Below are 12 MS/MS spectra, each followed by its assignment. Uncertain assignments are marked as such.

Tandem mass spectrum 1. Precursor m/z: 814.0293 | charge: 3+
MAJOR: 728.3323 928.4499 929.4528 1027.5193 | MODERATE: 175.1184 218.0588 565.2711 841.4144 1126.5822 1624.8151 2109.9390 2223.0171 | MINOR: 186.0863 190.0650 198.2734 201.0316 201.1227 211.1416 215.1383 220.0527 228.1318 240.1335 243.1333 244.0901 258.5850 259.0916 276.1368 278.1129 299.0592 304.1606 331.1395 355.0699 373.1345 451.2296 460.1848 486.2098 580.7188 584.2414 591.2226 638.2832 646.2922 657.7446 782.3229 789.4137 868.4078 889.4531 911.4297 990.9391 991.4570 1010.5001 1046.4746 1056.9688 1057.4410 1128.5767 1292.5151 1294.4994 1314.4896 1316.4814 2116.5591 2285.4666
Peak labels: 175.1184 y1, 304.1606 y2, 451.2296 y3, 565.2711 y4, 728.3323 y5, 841.4144 y6, 928.4499 y7, 1027.5193 y8, 1126.5822 y9, 990.9391 y16 2+, 2109.9390 y17, 2223.0171 y18, 218.0588 b2, 331.1395 b3, 460.1848 b4, 591.2226 b5, 1314.4896 b11, 911.4297 y7-NH3, 1010.5001 y8-NH3, 1046.4746 y17-H2O 2+, 190.0650 a2, 201.1227 internal SL, 215.1383 internal TL, 228.1318 internal LN, 243.1333 internal IE, 244.0901 internal NE, 259.0916 internal EE, 278.1129 internal YN, 373.1345 internal NEE
Leading candidate: GC(cam)IEMDTLNEEVVSLYNFER with a sodium ion in place of a proton (+21.982 Da) (unlocalised)
ID confidence: very likely, 90%
Taxon: Homo sapiens

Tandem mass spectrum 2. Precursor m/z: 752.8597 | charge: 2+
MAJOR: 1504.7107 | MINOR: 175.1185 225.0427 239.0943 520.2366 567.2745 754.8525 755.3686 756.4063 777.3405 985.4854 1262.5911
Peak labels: 175.1185 y1, 520.2366 y4, 777.3405 y7, 567.2745 y10 2+, 1262.5911 y11, 985.4854 b9, 1504.7107 precursor
Leading candidate: LEEAE(me)K(me)AADESER
ID confidence: long shot, 35%
Next best: something unlisted [likely, 65%]

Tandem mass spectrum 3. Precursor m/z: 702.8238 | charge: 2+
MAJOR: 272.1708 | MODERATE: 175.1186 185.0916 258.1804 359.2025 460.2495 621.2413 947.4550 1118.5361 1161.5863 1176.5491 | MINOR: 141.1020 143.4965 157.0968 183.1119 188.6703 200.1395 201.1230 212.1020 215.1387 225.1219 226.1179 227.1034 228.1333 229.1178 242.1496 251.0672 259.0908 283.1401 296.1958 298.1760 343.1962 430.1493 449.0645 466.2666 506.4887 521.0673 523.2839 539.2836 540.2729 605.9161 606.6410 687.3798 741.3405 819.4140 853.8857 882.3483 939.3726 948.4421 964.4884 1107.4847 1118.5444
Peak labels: 175.1186 y1, 272.1708 y2, 359.2025 y3, 460.2495 y4, 882.3483 y8, 939.3726 y9, 1107.4847 y11, 185.0916 b2, 298.1760 b3, 466.2666 b5, 523.2839 b6, 157.0968 a2, 226.1179 internal PAG
Leading candidate: SPLPAGPSSC(triox)TSPR
ID confidence: very likely, 85%
Next best: something unlisted [long shot, 15%]
PTMs: trioxidation on C10 | Theoretical neutral mass: 1403.6351 Da | Matched intensity: 56% | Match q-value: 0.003 | Taxon: Homo sapiens

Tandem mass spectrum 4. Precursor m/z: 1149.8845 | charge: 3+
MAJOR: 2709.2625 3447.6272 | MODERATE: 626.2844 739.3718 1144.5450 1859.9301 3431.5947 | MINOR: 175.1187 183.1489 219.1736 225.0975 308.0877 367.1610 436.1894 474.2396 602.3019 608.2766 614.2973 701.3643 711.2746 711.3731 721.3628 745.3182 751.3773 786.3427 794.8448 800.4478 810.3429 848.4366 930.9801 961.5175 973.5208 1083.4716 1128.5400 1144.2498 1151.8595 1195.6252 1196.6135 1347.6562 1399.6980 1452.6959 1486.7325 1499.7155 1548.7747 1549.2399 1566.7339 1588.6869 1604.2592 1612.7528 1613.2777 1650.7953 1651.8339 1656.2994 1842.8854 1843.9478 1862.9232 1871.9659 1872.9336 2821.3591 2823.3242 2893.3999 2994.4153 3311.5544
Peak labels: 175.1187 y1, 474.2396 y4, 602.3019 y5, 701.3643 y6, 848.4366 y7, 961.5175 y8, 1195.6252 y10, 1399.6980 y12, 1486.7325 y13, 1859.9301 y16, 2709.2625 y24, 2893.3999 y26, 2994.4153 y27, 225.0975 b2, 626.2844 b6, 739.3718 b7, 1083.4716 b10, 745.3182 b14 2+, 1588.6869 b15, 794.8448 b15 2+, 1842.8854 y16-NH3, 436.1894 b4-H2O, 608.2766 b6-H2O, 721.3628 b7-H2O, 786.3427 b15-NH3 2+, 711.3731 a7, 3447.6272 precursor
Leading candidate: HSQTTAIPSC(cam)PEGTVPLYSGFSFLFVQGNQR + a sodium ion in place of a proton (+21.982 Da) (site open)
ID confidence: very likely, 90%
Taxon: Homo sapiens

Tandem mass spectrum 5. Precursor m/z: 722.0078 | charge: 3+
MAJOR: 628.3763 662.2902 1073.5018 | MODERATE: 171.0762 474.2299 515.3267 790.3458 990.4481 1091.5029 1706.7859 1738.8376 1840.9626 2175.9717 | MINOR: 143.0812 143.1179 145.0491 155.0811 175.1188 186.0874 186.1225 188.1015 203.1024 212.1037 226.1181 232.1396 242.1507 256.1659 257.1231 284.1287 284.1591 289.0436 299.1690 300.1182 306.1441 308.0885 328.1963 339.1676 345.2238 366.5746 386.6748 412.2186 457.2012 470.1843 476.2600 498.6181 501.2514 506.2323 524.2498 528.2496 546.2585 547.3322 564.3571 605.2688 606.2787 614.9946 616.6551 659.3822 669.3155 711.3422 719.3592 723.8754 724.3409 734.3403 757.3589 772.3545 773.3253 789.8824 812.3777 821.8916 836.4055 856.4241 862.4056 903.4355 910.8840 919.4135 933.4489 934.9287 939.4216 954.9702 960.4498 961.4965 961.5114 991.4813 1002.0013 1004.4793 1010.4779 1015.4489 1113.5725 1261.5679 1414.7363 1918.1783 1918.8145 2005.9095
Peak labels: 175.1188 y1, 474.2299 y4, 605.2688 y5, 662.2902 y6, 790.3458 y7, 903.4355 y8, 960.4498 y9, 1073.5018 y10, 772.3545 y16 2+, 257.1231 b4, 524.2498 b7, 734.3403 b9, 862.4056 b11, 933.4489 b12, 990.4481 b13, 1091.5029 b14, 1261.5679 b16, 457.2012 y4-NH3, 773.3253 y7-NH3, 386.6748 y7-H2O 2+, 528.2496 y10-H2O 2+, 812.3777 y17-NH3 2+, 506.2323 b7-H2O, 143.0812 internal AA, 155.0811 internal GP, 171.0762 internal P(ox)G, 186.0874 internal QG, 226.1181 internal AGP, 242.1507 internal LQ, 284.1591 internal P(ox)GL, 299.1690 internal GLQ, 300.1182 internal P(ox)GE, 339.1676 internal AGPP(ox), 412.2186 internal P(ox)GLQ
Leading candidate: GAAGPP(ox)GPP(ox)GAAGTP(ox)GLQGMP(ox)GER
ID confidence: likely, 70%
Next best: something unlisted [long shot, 30%]

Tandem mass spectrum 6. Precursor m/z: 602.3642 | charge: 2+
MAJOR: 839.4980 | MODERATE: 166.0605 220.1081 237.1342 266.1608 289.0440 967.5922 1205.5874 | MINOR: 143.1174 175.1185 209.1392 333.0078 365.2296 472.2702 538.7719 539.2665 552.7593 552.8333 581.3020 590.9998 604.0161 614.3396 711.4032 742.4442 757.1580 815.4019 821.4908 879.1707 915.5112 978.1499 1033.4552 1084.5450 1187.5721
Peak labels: 742.4442 y6, 839.4980 y7, 967.5922 y8, 552.8333 y9 2+, 237.1342 b2, 365.2296 b3, 821.4908 y7-H2O, 209.1392 a2, 266.1608 internal HK
Leading candidate: VHKPPK(me)VQEK
ID confidence: long shot, 15%
Next best: VHKPPKVQEK(me) [long shot, 15%]; VHKPPKVQE(me)K [long shot, 5%]; something unlisted [likely, 65%]

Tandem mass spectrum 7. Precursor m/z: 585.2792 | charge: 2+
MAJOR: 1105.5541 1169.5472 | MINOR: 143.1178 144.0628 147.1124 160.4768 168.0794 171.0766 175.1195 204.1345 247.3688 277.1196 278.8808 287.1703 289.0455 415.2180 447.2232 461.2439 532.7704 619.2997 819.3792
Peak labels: 147.1124 y1, 204.1345 y2, 447.2232 y8 2+, 277.1196 b2, 619.2997 b5, 819.3792 b7, 287.1703 y3-CH4SO, 1169.5472 precursor
Leading candidate: FEK(me)EAAEM(ox)GK
ID confidence: long shot, 30%
Next best: FEKE(me)AAEM(ox)GK [long shot, 10%]; something unlisted [toss-up, 60%]

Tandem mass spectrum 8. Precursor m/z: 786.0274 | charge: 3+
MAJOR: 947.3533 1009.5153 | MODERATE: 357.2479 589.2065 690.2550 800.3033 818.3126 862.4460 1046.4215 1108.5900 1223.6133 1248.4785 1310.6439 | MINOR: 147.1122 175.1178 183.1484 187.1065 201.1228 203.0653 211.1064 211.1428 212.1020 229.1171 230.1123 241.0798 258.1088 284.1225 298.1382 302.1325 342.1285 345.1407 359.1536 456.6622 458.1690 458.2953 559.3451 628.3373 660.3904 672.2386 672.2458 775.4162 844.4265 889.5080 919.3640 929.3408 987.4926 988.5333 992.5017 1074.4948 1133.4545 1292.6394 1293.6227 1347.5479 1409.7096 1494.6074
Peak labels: 147.1122 y1, 357.2479 y3, 458.2953 y4, 559.3451 y5, 660.3904 y6, 775.4162 y7, 862.4460 y8, 1009.5153 y9, 1108.5900 y10, 1223.6133 y11, 1310.6439 y12, 1409.7096 y13, 458.1690 b4, 589.2065 b5, 690.2550 b6, 818.3126 b7, 947.3533 b8, 1046.4215 b9, 1133.4545 b10, 1248.4785 b11, 1347.5479 b12, 1494.6074 b13, 1292.6394 y12-H2O, 1293.6227 y12-NH3, 212.1020 b2-CH4SO, 672.2458 b6-H2O, 800.3033 b7-H2O, 929.3408 b8-H2O, 919.3640 a8, 183.1484 internal PI-CO, 187.1065 internal VS, 201.1228 internal EV-CO, 203.0653 internal SD, 211.1064 internal EV-H2O, 211.1428 internal PI, 229.1171 internal EV, 230.1123 internal TQ, 258.1088 internal QE, 284.1225 internal VSD-H2O, 302.1325 internal VSD, 359.1536 internal TQE
Leading candidate: M(ox)QE(-h2o)AMTQEVSDVFSDTTTPIK
ID confidence: very likely, 85%
Next best: something unlisted [long shot, 15%]
PTMs: oxidation on M1 and dehydration on E3 | Theoretical neutral mass: 2355.0610 Da | Matched intensity: 94% | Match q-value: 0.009 | Taxon: Homo sapiens

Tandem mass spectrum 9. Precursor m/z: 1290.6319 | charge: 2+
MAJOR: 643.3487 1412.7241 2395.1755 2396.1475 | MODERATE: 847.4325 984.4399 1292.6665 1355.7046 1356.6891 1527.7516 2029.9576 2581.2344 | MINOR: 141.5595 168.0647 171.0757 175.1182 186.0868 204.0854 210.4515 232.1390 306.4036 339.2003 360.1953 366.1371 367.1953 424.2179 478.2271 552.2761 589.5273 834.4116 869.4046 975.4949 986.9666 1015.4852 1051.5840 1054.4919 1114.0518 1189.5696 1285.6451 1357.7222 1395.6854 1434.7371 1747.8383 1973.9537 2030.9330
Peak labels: 175.1182 y1, 232.1390 y2, 360.1953 y3, 643.3487 y6, 847.4325 y8, 975.4949 y9, 1355.7046 y13, 1412.7241 y14, 2395.1755 y24, 186.0868 b2, 552.2761 b6, 834.4116 b9, 1054.4919 b11, 1395.6854 y14-NH3, 1189.5696 y24-NH3 2+, 171.0757 internal P(ox)G, 367.1953 internal P(ox)GPV, 424.2179 internal P(ox)GPVG
Leading candidate: GQP(ox)GPVGPQGYNGPP(ox)GLQGFP(ox)GLQGR
ID confidence: long shot, 35%
Next best: something unlisted [likely, 65%]

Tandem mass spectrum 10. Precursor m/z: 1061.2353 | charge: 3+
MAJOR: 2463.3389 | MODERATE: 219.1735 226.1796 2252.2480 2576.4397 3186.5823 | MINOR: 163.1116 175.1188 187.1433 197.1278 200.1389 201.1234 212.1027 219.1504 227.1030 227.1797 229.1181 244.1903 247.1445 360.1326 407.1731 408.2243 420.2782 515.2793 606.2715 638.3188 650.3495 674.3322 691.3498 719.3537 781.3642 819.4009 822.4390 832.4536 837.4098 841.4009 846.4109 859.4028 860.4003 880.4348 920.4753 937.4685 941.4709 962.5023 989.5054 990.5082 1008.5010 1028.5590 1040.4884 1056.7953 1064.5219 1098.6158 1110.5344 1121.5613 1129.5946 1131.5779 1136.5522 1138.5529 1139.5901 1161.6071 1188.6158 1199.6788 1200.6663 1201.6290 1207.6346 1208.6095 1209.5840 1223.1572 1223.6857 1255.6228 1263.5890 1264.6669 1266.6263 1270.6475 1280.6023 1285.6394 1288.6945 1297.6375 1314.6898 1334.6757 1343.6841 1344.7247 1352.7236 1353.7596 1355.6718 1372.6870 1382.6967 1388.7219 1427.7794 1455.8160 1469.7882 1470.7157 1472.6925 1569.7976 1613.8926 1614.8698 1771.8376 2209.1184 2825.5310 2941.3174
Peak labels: 175.1188 y1, 1098.6158 y10, 1199.6788 y11, 1314.6898 y12, 1427.7794 y13, 1613.8926 y15, 1028.5590 y19 2+, 2252.2480 y21, 2463.3389 y23, 2576.4397 y24, 1288.6945 y24 2+, 1352.7236 y25 2+, 247.1445 b2, 407.1731 b3, 606.2715 b5, 719.3537 b6, 1223.1572 y23-H2O 2+, 1223.6857 y23-NH3 2+, 219.1504 a2, 197.1278 internal PV, 201.1234 internal SI, 212.1027 internal PN, 229.1181 internal ID, 360.1326 internal C(cam)AQ, 408.2243 internal PNPV, 650.3495 internal PNPVLE
Leading candidate: FVC(cam)AQLPNPVLESISVIDTPGILSGEK(me)QR
ID confidence: long shot, 30%
Next best: FVC(cam)AQLPNPVLESISVIDTPGILSGE(me)KQR [long shot, 10%]; something unlisted [toss-up, 60%]

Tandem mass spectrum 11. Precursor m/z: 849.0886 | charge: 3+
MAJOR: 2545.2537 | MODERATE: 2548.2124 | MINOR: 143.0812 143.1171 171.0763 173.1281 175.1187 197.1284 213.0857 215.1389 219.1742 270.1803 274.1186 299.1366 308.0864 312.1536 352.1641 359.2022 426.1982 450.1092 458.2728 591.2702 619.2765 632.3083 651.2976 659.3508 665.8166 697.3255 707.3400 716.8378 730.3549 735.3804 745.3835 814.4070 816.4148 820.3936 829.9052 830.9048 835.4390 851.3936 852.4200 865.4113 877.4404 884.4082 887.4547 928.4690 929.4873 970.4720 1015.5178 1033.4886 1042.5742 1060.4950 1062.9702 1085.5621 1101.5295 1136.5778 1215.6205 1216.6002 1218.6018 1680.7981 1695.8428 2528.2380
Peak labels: no assignments
Leading candidate: no reliable match

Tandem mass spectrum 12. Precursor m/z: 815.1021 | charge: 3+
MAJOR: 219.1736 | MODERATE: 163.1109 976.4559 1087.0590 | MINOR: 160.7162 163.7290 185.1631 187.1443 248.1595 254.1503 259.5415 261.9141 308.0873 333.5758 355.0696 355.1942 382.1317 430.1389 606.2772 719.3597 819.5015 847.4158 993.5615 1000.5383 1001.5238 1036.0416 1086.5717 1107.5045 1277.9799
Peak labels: 248.1595 y2, 606.2772 y5, 719.3597 y6, 847.4158 y7, 976.4559 y8, 1000.5383 y17 2+, 1036.0416 y18 2+, 1086.5717 y19 2+, 254.1503 b3-H2O, 355.1942 b4-H2O
Leading candidate: ASITALEAK(me)IAQLE(me)EQLDNETK
ID confidence: long shot, 15%
Next best: ASITALE(me)AK(me)IAQLEEQLDNETK [long shot, 15%]; ASITALE(me)AKIAQLE(me)EQLDNETK [long shot, 5%]; something unlisted [likely, 65%]

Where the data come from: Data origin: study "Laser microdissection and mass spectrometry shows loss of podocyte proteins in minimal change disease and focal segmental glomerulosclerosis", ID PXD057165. The sample was sourced from Homo sapiens. Observational proteomic study comparing podocyte proteins in laser-microdissected glomeruli from kidney biopsies of adults with minimal change disease and primary focal segmental glomerulosclerosis against membranous nephropathy (proteinuric control) and time-zero kidney transplant biopsies (nonproteinuric control). Each case was processed and analysed separately by label-free LC-MS/MS. The proteins underwent trypsin digestion. The instrument was Q Exactive.